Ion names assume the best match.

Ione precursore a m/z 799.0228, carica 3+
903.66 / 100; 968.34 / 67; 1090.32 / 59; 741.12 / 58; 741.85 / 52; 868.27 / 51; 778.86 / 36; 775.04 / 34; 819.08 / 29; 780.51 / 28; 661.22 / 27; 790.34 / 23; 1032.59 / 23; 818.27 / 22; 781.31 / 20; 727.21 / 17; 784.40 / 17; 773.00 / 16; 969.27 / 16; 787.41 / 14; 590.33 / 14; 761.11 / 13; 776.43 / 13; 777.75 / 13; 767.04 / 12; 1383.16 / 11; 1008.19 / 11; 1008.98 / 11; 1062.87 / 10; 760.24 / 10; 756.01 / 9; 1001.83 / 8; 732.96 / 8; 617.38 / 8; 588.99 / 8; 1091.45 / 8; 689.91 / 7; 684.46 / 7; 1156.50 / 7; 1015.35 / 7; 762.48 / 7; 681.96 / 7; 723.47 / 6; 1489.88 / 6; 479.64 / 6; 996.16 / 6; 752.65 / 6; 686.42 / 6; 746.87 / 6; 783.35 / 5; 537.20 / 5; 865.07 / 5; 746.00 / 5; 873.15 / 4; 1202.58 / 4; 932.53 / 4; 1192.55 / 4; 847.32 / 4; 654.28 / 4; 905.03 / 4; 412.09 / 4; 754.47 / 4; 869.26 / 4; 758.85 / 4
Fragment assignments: {"y10++": 617.38, "y10+++": 412.09, "y11++": 681.96, "y13++": 775.04, "y14++": 818.27, "y15++": 868.27, "y16++": 903.66, "y17++": 968.34, "y18++": 1032.59, "y19++": 1090.32, "y19+++": 727.21, "y20+++": 761.11, "b5+": 590.33, "b6+": 661.22, "b7+": 760.24, "b8+": 847.32, "b10-H2O+": 1015.35}
Rank 1: DTDEEAVSDAEIIEEEETKDK
Probability correct: 90%
Next best: none found
Modified residues: none | Monoisotopic mass: 2394.0446 Da | Matched intensity: 46% | Bonds covered: 10 of 20

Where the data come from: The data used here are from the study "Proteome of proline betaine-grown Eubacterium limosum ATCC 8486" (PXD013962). The sample under study is from Eubacterium limosum. Recorded for this sample: strain: ATCC 8486; material: cells; medium: defined medium with 50 mM proline betaine; treatment: growth substrate proline betaine. Proteins were subjected to digestion with trypsin. Acquisition instrument: Orbitrap Fusion. Low-resolution MS/MS; allow 0.5 m/z on fragment masses.